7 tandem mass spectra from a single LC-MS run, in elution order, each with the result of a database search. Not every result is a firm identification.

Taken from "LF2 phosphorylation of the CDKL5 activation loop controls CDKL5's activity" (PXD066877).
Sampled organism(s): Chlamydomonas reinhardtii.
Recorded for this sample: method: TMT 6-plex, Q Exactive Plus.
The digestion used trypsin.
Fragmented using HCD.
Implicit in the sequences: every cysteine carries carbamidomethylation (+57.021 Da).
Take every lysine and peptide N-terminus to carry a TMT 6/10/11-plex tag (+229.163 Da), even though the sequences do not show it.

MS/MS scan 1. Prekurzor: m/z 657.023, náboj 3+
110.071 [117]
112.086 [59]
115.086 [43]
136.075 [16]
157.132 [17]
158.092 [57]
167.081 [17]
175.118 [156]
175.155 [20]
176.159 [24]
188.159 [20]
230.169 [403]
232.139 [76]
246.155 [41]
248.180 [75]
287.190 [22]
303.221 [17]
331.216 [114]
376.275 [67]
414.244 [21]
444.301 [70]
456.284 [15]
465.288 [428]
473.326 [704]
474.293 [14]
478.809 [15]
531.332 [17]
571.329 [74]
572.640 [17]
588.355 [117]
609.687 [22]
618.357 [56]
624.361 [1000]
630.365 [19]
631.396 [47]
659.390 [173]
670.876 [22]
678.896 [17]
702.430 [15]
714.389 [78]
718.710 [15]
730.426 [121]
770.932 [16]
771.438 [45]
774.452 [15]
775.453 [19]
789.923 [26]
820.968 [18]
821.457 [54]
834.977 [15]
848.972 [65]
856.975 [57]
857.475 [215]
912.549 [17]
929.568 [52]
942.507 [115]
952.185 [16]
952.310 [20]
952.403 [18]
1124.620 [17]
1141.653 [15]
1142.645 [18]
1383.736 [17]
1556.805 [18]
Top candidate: TLSGAAPDGKTLS[+79.9663]GR
How sure: weak
Other candidates: TLSGAAPDGKT[+79.9663]LSGR (very weak)
Species: Chlamydomonas reinhardtii
Labelled peaks (first sequence):
110.071 [117] = n/a
112.086 [59] = immonium R-NH3
115.086 [43] = n/a
136.075 [16] = n/a
157.132 [17] = n/a
158.092 [57] = y1-NH3
167.081 [17] = n/a
175.118 [156] = y1
175.155 [20] = n/a
176.159 [24] = n/a
188.159 [20] = n/a
230.169 [403] = intact tag
232.139 [76] = y2
246.155 [41] = n/a
248.180 [75] = n/a
287.190 [22] = n/a
303.221 [17] = a1
331.216 [114] = b1
376.275 [67] = n/a
414.244 [21] = y4-H3PO4
444.301 [70] = b2
456.284 [15] = n/a
465.288 [428] = y7-H3PO4++
473.326 [704] = n/a
474.293 [14] = n/a
478.809 [15] = n/a
531.332 [17] = b3
571.329 [74] = y9-H3PO4++
572.640 [17] = n/a
588.355 [117] = b4
609.687 [22] = n/a
618.357 [56] = n/a
624.361 [1000] = parent-H3PO4+++
630.365 [19] = n/a
631.396 [47] = a5
659.390 [173] = b5
670.876 [22] = y12-H3PO4++
678.896 [17] = b10++
702.430 [15] = a6
714.389 [78] = y13-H3PO4++
718.710 [15] = n/a
730.426 [121] = b6
770.932 [16] = y14-H3PO4++
771.438 [45] = n/a
774.452 [15] = n/a
775.453 [19] = n/a
789.923 [26] = n/a
820.968 [18] = n/a
821.457 [54] = n/a
834.977 [15] = n/a
848.972 [65] = n/a
856.975 [57] = n/a
857.475 [215] = n/a
912.549 [17] = n/a
929.568 [52] = y7-H3PO4
942.507 [115] = b8
952.185 [16] = n/a
952.310 [20] = n/a
952.403 [18] = n/a
1124.620 [17] = n/a
1141.653 [15] = y9-H3PO4
1142.645 [18] = n/a
1383.736 [17] = n/a
1556.805 [18] = n/a

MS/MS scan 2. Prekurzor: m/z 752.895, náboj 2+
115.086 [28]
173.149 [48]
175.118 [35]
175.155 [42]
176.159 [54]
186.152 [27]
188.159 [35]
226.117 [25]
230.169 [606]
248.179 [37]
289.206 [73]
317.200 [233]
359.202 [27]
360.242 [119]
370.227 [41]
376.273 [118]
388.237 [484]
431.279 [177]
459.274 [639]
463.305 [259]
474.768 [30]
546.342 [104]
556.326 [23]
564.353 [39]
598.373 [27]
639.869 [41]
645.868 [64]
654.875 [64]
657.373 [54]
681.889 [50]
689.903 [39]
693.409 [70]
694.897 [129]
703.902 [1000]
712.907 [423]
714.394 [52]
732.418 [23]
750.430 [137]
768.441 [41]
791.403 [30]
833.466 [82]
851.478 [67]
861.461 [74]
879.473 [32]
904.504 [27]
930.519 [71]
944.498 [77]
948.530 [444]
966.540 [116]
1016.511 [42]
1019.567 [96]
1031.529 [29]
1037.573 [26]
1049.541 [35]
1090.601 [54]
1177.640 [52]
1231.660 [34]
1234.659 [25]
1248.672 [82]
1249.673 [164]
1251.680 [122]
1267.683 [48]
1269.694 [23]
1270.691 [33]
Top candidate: SAAPTGFT[+79.9663]SK
How sure: very strong
Modified residues: phosphorylation on T8
Species: Chlamydomonas reinhardtii
Stretches of unproven order: none
Labelled peaks:
115.086 [28] = n/a
173.149 [48] = n/a
175.118 [35] = n/a
175.155 [42] = n/a
176.159 [54] = n/a
186.152 [27] = n/a
188.159 [35] = n/a
226.117 [25] = n/a
230.169 [606] = intact tag
248.179 [37] = n/a
289.206 [73] = a1
317.200 [233] = b1
359.202 [27] = n/a
360.242 [119] = a2
370.227 [41] = b2-H2O
376.273 [118] = y1
388.237 [484] = b2
431.279 [177] = a3
459.274 [639] = b3
463.305 [259] = y2
474.768 [30] = y7-H3PO4++
546.342 [104] = y3-H3PO4
556.326 [23] = b4
564.353 [39] = n/a
598.373 [27] = n/a
639.869 [41] = n/a
645.868 [64] = n/a
654.875 [64] = n/a
657.373 [54] = b5
681.889 [50] = n/a
689.903 [39] = n/a
693.409 [70] = y4-H3PO4
694.897 [129] = n/a
703.902 [1000] = parent-H3PO4++
712.907 [423] = n/a
714.394 [52] = b6
732.418 [23] = n/a
750.430 [137] = y5-H3PO4
768.441 [41] = n/a
791.403 [30] = n/a
833.466 [82] = a7
851.478 [67] = y6-H3PO4
861.461 [74] = b7
879.473 [32] = n/a
904.504 [27] = n/a
930.519 [71] = n/a
944.498 [77] = b8-H3PO4
948.530 [444] = y7-H3PO4
966.540 [116] = n/a
1016.511 [42] = n/a
1019.567 [96] = y8-H3PO4
1031.529 [29] = b9-H3PO4
1037.573 [26] = n/a
1049.541 [35] = n/a
1090.601 [54] = y9-H3PO4
1177.640 [52] = n/a
1231.660 [34] = n/a
1234.659 [25] = n/a
1248.672 [82] = n/a
1249.673 [164] = n/a
1251.680 [122] = n/a
1267.683 [48] = n/a
1269.694 [23] = n/a
1270.691 [33] = n/a

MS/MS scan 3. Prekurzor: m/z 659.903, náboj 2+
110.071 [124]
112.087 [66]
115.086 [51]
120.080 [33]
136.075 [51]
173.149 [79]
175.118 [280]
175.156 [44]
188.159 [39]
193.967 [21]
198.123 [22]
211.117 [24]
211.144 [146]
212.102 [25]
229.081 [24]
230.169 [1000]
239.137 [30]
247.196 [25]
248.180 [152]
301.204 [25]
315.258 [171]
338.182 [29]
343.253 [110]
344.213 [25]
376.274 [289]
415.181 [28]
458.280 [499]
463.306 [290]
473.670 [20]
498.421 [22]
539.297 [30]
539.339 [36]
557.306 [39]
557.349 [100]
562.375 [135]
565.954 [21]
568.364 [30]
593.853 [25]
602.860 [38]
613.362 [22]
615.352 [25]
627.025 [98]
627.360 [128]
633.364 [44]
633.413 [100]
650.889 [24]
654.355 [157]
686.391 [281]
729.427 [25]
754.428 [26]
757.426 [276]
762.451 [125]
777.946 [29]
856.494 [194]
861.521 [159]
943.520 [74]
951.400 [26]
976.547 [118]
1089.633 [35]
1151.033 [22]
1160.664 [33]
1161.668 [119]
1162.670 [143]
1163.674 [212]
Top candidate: IDVEAVSK
How sure: very strong
Modified residues: only the fixed ones
Species: Chlamydomonas reinhardtii
Stretches of unproven order: none
Labelled peaks:
110.071 [124] = n/a
112.087 [66] = n/a
115.086 [51] = n/a
120.080 [33] = n/a
136.075 [51] = n/a
173.149 [79] = n/a
175.118 [280] = n/a
175.156 [44] = n/a
188.159 [39] = n/a
193.967 [21] = n/a
198.123 [22] = n/a
211.117 [24] = n/a
211.144 [146] = n/a
212.102 [25] = n/a
229.081 [24] = n/a
230.169 [1000] = intact tag
239.137 [30] = n/a
247.196 [25] = n/a
248.180 [152] = n/a
301.204 [25] = n/a
315.258 [171] = a1
338.182 [29] = n/a
343.253 [110] = b1
344.213 [25] = n/a
376.274 [289] = y1
415.181 [28] = internal DVEA
458.280 [499] = b2
463.306 [290] = y2
473.670 [20] = n/a
498.421 [22] = n/a
539.297 [30] = n/a
539.339 [36] = b3-H2O
557.306 [39] = n/a
557.349 [100] = b3
562.375 [135] = y3
565.954 [21] = n/a
568.364 [30] = n/a
593.853 [25] = n/a
602.860 [38] = n/a
613.362 [22] = n/a
615.352 [25] = n/a
627.025 [98] = n/a
627.360 [128] = n/a
633.364 [44] = n/a
633.413 [100] = y4
650.889 [24] = parent-H2O++
654.355 [157] = n/a
686.391 [281] = b4
729.427 [25] = a5
754.428 [26] = n/a
757.426 [276] = b5
762.451 [125] = y5
777.946 [29] = n/a
856.494 [194] = b6
861.521 [159] = y6
943.520 [74] = b7
951.400 [26] = n/a
976.547 [118] = y7
1089.633 [35] = n/a
1151.033 [22] = n/a
1160.664 [33] = n/a
1161.668 [119] = n/a
1162.670 [143] = n/a
1163.674 [212] = n/a

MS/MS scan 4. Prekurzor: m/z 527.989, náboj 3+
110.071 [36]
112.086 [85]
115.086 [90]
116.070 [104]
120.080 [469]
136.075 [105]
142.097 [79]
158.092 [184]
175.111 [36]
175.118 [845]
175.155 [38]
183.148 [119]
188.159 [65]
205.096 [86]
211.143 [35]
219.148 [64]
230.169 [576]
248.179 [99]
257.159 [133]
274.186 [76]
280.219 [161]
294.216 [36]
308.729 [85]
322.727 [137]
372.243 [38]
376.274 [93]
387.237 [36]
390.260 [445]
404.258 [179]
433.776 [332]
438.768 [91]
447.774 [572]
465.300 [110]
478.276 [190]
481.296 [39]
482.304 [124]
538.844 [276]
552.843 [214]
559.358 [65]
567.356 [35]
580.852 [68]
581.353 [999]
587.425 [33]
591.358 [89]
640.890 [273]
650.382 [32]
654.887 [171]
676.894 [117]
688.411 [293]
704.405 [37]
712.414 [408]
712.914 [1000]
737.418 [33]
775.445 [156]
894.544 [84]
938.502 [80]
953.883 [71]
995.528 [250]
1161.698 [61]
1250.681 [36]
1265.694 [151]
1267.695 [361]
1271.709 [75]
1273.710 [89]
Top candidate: KGYSPIGFVR
How sure: very strong
Modified residues: only the fixed ones
Stretches of unproven order: none
Labelled peaks:
110.071 [36] = n/a
112.086 [85] = immonium R-NH3
115.086 [90] = n/a
116.070 [104] = n/a
120.080 [469] = immonium F
136.075 [105] = immonium Y
142.097 [79] = n/a
158.092 [184] = y1-NH3
175.111 [36] = n/a
175.118 [845] = y1
175.155 [38] = n/a
183.148 [119] = internal PI-CO
188.159 [65] = n/a
205.096 [86] = internal GF
211.143 [35] = internal PI
219.148 [64] = n/a
230.169 [576] = intact tag
248.179 [99] = n/a
257.159 [133] = y2-NH3
274.186 [76] = y2
280.219 [161] = n/a
294.216 [36] = b1++
308.729 [85] = n/a
322.727 [137] = b2++
372.243 [38] = n/a
376.274 [93] = n/a
387.237 [36] = n/a
390.260 [445] = n/a
404.258 [179] = b3++
433.776 [332] = n/a
438.768 [91] = b4-H2O++
447.774 [572] = b4++
465.300 [110] = n/a
478.276 [190] = y4
481.296 [39] = n/a
482.304 [124] = n/a
538.844 [276] = n/a
552.843 [214] = b6++
559.358 [65] = n/a
567.356 [35] = n/a
580.852 [68] = n/a
581.353 [999] = b7++
587.425 [33] = b1
591.358 [89] = y5
640.890 [273] = n/a
650.382 [32] = n/a
654.887 [171] = b8++
676.894 [117] = n/a
688.411 [293] = y6
704.405 [37] = n/a
712.414 [408] = n/a
712.914 [1000] = n/a
737.418 [33] = n/a
775.445 [156] = y7
894.544 [84] = b4
938.502 [80] = y8
953.883 [71] = n/a
995.528 [250] = y9
1161.698 [61] = b7
1250.681 [36] = n/a
1265.694 [151] = n/a
1267.695 [361] = n/a
1271.709 [75] = n/a
1273.710 [89] = n/a

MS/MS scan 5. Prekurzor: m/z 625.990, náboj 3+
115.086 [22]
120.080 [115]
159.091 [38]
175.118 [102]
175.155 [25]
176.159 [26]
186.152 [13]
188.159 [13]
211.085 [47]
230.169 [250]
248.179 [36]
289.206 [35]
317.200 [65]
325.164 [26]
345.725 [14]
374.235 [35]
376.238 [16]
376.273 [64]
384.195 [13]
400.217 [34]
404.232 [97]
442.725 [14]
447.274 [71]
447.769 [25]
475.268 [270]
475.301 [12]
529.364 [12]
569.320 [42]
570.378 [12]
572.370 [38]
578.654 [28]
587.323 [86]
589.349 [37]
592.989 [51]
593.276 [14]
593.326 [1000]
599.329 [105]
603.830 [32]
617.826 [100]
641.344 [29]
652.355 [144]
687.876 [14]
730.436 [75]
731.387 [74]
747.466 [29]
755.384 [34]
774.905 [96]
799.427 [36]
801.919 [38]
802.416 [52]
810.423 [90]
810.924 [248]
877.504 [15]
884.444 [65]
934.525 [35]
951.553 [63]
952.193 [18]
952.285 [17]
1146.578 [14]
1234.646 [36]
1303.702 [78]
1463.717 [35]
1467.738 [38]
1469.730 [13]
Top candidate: SSAPS[+79.9663]WGFGTGKR
How sure: very strong
Modified residues: phosphorylation on S5
Species: Chlamydomonas reinhardtii
Stretches of unproven order: P4-S5, T10-K12
Labelled peaks:
115.086 [22] = n/a
120.080 [115] = immonium F
159.091 [38] = immonium W
175.118 [102] = y1
175.155 [25] = n/a
176.159 [26] = n/a
186.152 [13] = n/a
188.159 [13] = n/a
211.085 [47] = n/a
230.169 [250] = intact tag
248.179 [36] = n/a
289.206 [35] = a1
317.200 [65] = b1
325.164 [26] = n/a
345.725 [14] = y4++
374.235 [35] = y5++
376.238 [16] = a2
376.273 [64] = n/a
384.195 [13] = n/a
400.217 [34] = n/a
404.232 [97] = b2
442.725 [14] = n/a
447.274 [71] = a3
447.769 [25] = y6++
475.268 [270] = b3
475.301 [12] = n/a
529.364 [12] = n/a
569.320 [42] = y8++
570.378 [12] = n/a
572.370 [38] = y3-NH3
578.654 [28] = n/a
587.323 [86] = n/a
589.349 [37] = n/a
592.989 [51] = n/a
593.276 [14] = n/a
593.326 [1000] = parent-H3PO4+++
599.329 [105] = n/a
603.830 [32] = y9-H3PO4++
617.826 [100] = n/a
641.344 [29] = b5-H3PO4
652.355 [144] = y10-H3PO4++
687.876 [14] = y11-H3PO4++
730.436 [75] = y5-NH3
731.387 [74] = y12-H3PO4++
747.466 [29] = y5
755.384 [34] = n/a
774.905 [96] = n/a
799.427 [36] = n/a
801.919 [38] = n/a
802.416 [52] = n/a
810.423 [90] = n/a
810.924 [248] = n/a
877.504 [15] = y6-NH3
884.444 [65] = b7-H3PO4
934.525 [35] = y7-NH3
951.553 [63] = y7
952.193 [18] = n/a
952.285 [17] = n/a
1146.578 [14] = n/a
1234.646 [36] = n/a
1303.702 [78] = y10-H3PO4
1463.717 [35] = n/a
1467.738 [38] = n/a
1469.730 [13] = n/a

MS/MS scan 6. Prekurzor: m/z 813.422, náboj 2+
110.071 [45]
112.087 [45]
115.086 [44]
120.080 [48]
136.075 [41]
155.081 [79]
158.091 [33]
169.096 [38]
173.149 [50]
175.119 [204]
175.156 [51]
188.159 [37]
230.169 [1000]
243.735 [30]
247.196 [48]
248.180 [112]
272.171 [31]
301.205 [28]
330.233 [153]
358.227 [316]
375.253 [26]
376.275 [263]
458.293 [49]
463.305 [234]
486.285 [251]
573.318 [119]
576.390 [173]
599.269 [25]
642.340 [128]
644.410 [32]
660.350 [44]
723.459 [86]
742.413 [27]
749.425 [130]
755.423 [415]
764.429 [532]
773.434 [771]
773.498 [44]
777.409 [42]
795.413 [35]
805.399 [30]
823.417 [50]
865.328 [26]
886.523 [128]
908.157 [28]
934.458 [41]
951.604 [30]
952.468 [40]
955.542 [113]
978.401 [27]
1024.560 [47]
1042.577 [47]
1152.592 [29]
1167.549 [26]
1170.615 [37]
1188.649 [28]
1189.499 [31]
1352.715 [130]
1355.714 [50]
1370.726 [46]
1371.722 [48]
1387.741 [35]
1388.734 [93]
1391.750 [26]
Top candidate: QQSS[+79.9663]YFLSK
How sure: very strong
Modified residues: phosphorylation on S4
Species: Chlamydomonas reinhardtii
Stretches of unproven order: none
Labelled peaks:
110.071 [45] = n/a
112.087 [45] = n/a
115.086 [44] = n/a
120.080 [48] = immonium F
136.075 [41] = immonium Y
155.081 [79] = n/a
158.091 [33] = n/a
169.096 [38] = n/a
173.149 [50] = n/a
175.119 [204] = n/a
175.156 [51] = n/a
188.159 [37] = n/a
230.169 [1000] = intact tag
243.735 [30] = n/a
247.196 [48] = n/a
248.180 [112] = n/a
272.171 [31] = n/a
301.205 [28] = n/a
330.233 [153] = a1
358.227 [316] = b1
375.253 [26] = n/a
376.275 [263] = y1
458.293 [49] = a2
463.305 [234] = y2
486.285 [251] = b2
573.318 [119] = b3
576.390 [173] = y3
599.269 [25] = n/a
642.340 [128] = b4-H3PO4
644.410 [32] = n/a
660.350 [44] = n/a
723.459 [86] = y4
742.413 [27] = n/a
749.425 [130] = n/a
755.423 [415] = n/a
764.429 [532] = parent-H3PO4++
773.434 [771] = n/a
773.498 [44] = n/a
777.409 [42] = n/a
795.413 [35] = n/a
805.399 [30] = b5-H3PO4
823.417 [50] = n/a
865.328 [26] = n/a
886.523 [128] = y5
908.157 [28] = n/a
934.458 [41] = n/a
951.604 [30] = n/a
952.468 [40] = b6-H3PO4
955.542 [113] = y6-H3PO4
978.401 [27] = n/a
1024.560 [47] = n/a
1042.577 [47] = y7-H3PO4
1152.592 [29] = b8-H3PO4
1167.549 [26] = n/a
1170.615 [37] = n/a
1188.649 [28] = n/a
1189.499 [31] = n/a
1352.715 [130] = n/a
1355.714 [50] = n/a
1370.726 [46] = n/a
1371.722 [48] = n/a
1387.741 [35] = n/a
1388.734 [93] = n/a
1391.750 [26] = n/a

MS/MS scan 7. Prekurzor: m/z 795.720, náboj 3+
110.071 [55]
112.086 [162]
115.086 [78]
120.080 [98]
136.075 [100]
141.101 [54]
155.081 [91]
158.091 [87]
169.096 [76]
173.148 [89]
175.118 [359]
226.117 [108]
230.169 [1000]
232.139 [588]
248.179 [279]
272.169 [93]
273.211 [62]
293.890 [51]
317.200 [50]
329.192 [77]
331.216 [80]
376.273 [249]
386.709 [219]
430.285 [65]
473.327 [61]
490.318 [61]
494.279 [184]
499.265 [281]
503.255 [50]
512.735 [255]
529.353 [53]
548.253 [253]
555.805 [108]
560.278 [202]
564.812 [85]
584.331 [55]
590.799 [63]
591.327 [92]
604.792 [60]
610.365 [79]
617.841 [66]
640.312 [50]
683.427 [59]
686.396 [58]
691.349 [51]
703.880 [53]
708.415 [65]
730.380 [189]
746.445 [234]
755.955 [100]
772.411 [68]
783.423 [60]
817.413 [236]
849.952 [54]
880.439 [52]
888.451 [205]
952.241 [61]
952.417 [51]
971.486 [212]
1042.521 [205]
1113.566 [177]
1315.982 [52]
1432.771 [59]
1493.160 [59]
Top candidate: RESTS[+79.9663]PGALAAM[+15.9949]ASGLGGVDGR
How sure: moderate
Other candidates: RES[+79.9663]TSPGALAAM[+15.9949]ASGLGGVDGR (very weak); REST[+79.9663]SPGALAAM[+15.9949]ASGLGGVDGR (very weak)
Species: Chlamydomonas reinhardtii
Labelled peaks (first sequence):
110.071 [55] = n/a
112.086 [162] = immonium R-NH3
115.086 [78] = n/a
120.080 [98] = n/a
136.075 [100] = n/a
141.101 [54] = n/a
155.081 [91] = n/a
158.091 [87] = y1-NH3
169.096 [76] = n/a
173.148 [89] = n/a
175.118 [359] = y1
226.117 [108] = internal PGA
230.169 [1000] = intact tag
232.139 [588] = y2
248.179 [279] = n/a
272.169 [93] = n/a
273.211 [62] = n/a
293.890 [51] = n/a
317.200 [50] = n/a
329.192 [77] = n/a
331.216 [80] = n/a
376.273 [249] = n/a
386.709 [219] = b5-H3PO4++
430.285 [65] = n/a
473.327 [61] = n/a
490.318 [61] = n/a
494.279 [184] = n/a
499.265 [281] = b8-H3PO4++
503.255 [50] = y5
512.735 [255] = b7++
529.353 [53] = n/a
548.253 [253] = b8++
555.805 [108] = b9-H3PO4++
560.278 [202] = y6
564.812 [85] = n/a
584.331 [55] = b3-H2O
590.799 [63] = n/a
591.327 [92] = b10-H3PO4++
604.792 [60] = b9++
610.365 [79] = n/a
617.841 [66] = n/a
640.312 [50] = b10++
683.427 [59] = n/a
686.396 [58] = n/a
691.349 [51] = n/a
703.880 [53] = n/a
708.415 [65] = n/a
730.380 [189] = y8
746.445 [234] = n/a
755.955 [100] = n/a
772.411 [68] = b5-H3PO4
783.423 [60] = n/a
817.413 [236] = y9
849.952 [54] = n/a
880.439 [52] = n/a
888.451 [205] = y10
952.241 [61] = n/a
952.417 [51] = n/a
971.486 [212] = y11-CH4SO
1042.521 [205] = y12-CH4SO
1113.566 [177] = y13-CH4SO
1315.982 [52] = n/a
1432.771 [59] = n/a
1493.160 [59] = n/a